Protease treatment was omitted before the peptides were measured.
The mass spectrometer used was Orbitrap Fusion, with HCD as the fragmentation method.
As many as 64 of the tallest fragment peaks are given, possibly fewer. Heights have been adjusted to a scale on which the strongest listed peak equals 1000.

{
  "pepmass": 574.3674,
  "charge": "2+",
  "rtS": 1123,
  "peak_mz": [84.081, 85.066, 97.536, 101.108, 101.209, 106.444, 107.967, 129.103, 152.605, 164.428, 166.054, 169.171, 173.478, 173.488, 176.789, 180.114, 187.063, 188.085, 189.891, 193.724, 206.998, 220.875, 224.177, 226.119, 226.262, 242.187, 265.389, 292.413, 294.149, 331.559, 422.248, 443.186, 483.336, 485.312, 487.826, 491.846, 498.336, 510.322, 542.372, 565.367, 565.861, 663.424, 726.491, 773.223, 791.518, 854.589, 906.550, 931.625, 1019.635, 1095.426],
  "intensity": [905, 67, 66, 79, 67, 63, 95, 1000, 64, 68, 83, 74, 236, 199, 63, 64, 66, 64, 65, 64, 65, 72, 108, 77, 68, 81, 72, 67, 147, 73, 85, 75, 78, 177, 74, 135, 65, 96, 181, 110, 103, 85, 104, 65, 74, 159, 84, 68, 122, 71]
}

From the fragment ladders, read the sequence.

A neutral mass of 1146.720 Da follows from the precursor at m/z 574.3674 with charge 2+.

Reading the y ions from the C-terminus, with water plus a proton (19.018) as the start:
y1 166.054: +147.036 = M(+15.99)
y2 294.149: +128.095 = K
y3 422.248: +128.099 = K
y5 663.424: +241.176 = maybe K + L/I; order not shown
y6 791.518: +128.094 = K
y7 906.550: +115.032 = D
y8 1019.635: +113.085 = L/I
Spacing between the final y ion and MH+: 128.09 = K

With a proton (1.007) as the starting point, the b ladder from the N-terminus reads:
b2 242.187: +241.180 = maybe K + L/I; order not shown
b4 485.312: +243.125 = maybe D + K, or R + S; order not shown
b6 726.491: +241.179 = maybe K + L/I; order not shown
b7 854.589: +128.098 = K
The whole peptide (MH+ - H2O) lies 275.13 above the last b ion, matching maybe F + Q, or K + M(+15.99); order not shown

Partial sequence: KLDK[241.179]KKM[+15.9949]. Mass does not tell L from I, so L stands for either.

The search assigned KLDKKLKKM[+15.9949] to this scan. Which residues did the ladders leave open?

- KL: calculated 241.179, observed 241.179
Peptide mass: 1146.716 Da (calculated).

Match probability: 0.99
Identified fragments: 84.081 -> imm. K-NH3, 101.108 -> a1, 166.054 -> y1, 224.177 -> b2-H2O, 242.187 -> b2, 294.149 -> y2, 422.248 -> y3, 483.336 -> b8-NH3²⁺, 485.312 -> b4, 491.846 -> b8²⁺, 510.322 -> y8²⁺, 542.372 -> precursor-CH4SO²⁺, 565.367 -> precursor-H2O²⁺, 565.861 -> precursor-NH3²⁺, 663.424 -> y5, 726.491 -> b6, 791.518 -> y6, 854.589 -> b7, 906.550 -> y7, 1019.635 -> y8